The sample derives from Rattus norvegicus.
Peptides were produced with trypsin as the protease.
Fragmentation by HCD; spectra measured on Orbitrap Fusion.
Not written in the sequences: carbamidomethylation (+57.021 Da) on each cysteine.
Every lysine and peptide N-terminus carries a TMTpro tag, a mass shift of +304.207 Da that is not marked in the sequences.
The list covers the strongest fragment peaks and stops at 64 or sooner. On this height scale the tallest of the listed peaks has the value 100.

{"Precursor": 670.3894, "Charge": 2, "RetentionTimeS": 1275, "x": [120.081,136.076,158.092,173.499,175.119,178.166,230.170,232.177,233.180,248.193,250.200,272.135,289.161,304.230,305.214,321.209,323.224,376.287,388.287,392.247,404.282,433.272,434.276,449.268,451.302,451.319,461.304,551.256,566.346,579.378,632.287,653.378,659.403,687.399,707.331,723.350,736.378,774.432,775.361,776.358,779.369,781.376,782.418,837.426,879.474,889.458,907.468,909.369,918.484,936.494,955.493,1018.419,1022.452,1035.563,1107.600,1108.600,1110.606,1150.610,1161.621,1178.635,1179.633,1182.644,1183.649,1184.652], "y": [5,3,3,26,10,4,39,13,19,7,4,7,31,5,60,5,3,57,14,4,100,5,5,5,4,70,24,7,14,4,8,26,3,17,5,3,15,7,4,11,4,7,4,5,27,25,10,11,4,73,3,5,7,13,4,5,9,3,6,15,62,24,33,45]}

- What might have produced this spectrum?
  VGPESDK
Assignment confidence: 99%

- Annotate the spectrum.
  cleaved tag at 305.214, a1 at 376.287, b1 at 404.282, y1 at 451.319, b2 at 461.304, y2 at 566.346, y3 at 653.378, a4 at 659.403, b4 at 687.399, b5 at 774.432, y4 at 782.418, y5 at 879.474, b6 at 889.458, y6-H2O at 918.484, y6 at 936.494

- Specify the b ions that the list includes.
  b1, b2, b4, b5 and b6.

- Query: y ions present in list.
  y1, y2, y3, y4, y5 and y6.

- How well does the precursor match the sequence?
  Referenced to the computed m/z of 670.3893, the error is +0.2 ppm.

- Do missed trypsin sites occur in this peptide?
  There are none.